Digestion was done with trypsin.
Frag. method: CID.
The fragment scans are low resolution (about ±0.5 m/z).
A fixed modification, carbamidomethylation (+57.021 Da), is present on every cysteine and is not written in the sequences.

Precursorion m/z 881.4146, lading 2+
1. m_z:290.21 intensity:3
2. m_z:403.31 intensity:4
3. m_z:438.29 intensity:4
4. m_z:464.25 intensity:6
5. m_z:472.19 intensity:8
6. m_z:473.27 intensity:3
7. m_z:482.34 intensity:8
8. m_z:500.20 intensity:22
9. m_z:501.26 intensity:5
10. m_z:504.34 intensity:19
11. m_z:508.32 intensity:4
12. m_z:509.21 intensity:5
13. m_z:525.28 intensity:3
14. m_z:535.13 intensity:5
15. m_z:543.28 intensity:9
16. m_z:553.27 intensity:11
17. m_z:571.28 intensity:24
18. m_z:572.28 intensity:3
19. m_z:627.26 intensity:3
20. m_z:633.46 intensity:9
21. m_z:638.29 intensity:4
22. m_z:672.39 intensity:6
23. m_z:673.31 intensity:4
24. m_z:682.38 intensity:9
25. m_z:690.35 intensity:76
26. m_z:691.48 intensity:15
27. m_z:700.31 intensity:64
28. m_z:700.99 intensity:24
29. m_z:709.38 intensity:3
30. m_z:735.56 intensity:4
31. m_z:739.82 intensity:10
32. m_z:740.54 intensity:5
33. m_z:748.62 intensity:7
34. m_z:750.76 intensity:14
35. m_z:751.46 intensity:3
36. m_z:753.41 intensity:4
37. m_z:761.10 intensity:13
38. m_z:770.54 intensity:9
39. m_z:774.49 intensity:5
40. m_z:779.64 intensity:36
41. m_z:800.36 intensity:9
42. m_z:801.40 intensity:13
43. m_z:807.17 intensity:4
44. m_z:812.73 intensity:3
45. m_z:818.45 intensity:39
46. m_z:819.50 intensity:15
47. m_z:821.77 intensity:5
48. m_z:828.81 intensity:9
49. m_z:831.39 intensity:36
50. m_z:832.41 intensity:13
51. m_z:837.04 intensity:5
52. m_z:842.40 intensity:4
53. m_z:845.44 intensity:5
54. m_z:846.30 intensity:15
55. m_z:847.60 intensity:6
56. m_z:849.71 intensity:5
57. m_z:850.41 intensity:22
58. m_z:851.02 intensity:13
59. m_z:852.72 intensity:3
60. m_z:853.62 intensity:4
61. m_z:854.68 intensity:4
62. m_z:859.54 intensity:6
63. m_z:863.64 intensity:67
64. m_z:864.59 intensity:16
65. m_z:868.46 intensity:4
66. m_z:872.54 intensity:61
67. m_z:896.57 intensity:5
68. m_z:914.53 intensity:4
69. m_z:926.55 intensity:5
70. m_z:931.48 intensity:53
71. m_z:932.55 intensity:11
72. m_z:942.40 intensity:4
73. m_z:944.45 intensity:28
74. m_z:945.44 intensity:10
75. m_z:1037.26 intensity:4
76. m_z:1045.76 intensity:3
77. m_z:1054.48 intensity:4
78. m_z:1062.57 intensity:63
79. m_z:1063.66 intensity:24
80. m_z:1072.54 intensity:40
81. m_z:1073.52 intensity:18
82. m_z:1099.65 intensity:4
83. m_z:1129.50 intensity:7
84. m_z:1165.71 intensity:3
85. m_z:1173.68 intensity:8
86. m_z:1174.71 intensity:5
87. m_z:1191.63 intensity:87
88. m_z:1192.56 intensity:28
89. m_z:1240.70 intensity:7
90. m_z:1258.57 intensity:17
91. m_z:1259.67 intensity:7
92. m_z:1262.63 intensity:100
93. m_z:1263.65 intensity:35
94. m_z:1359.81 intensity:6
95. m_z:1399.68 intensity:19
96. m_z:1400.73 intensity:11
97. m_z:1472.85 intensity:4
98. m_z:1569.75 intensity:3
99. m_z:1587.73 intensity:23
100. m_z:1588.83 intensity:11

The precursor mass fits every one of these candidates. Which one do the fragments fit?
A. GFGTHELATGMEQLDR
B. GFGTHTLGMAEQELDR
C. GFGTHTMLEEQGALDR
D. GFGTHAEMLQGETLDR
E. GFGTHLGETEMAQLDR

The answer is GFGTHAEMLQGETLDR, option D. Totals of matched b and y ions: 13 for A, 12 for B, 13 for C, 25 for D and 13 for E.

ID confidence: 99%
Assignments:
ion	m/z
y11+	1262.63
y10+	1191.63
y6+	690.35
b7+	700.31
y9+	1062.57
precursor-H2O++	872.54
y8+	931.48
b10+	1072.54
y7+	818.45
y14++	779.64
b8+	831.39
y11+ isotope	1263.65
b9+	944.45
y10+ isotope	1192.56
b6+	571.28
y9+ isotope	1063.66
b15+	1587.73
b5+	500.20
y4+	504.34
y12+	1399.68
b10+ isotope	1073.52
b12+	1258.57
y6+ isotope	691.48
y7+ isotope	819.50
y7-NH3+	801.40
b8+ isotope	832.41
y8+ isotope	932.55
b15+ isotope	1588.83
y12+ isotope	1400.73
b6-H2O+	553.27
b9+ isotope	945.44
a6+	543.28
y14-H2O++	770.54
b7-H2O+	682.38
y7-H2O+	800.36
y5+	633.46
a5+	472.19
b5-H2O+	482.34
b12+ isotope	1259.67
b12-H2O+	1240.70
b11+	1129.50
b5+ isotope	501.26
b9-H2O+	926.55
y8-NH3+	914.53
b10-H2O+	1054.48
y3+	403.31
y2+	290.21
b6+ isotope	572.28
b15-H2O+	1569.75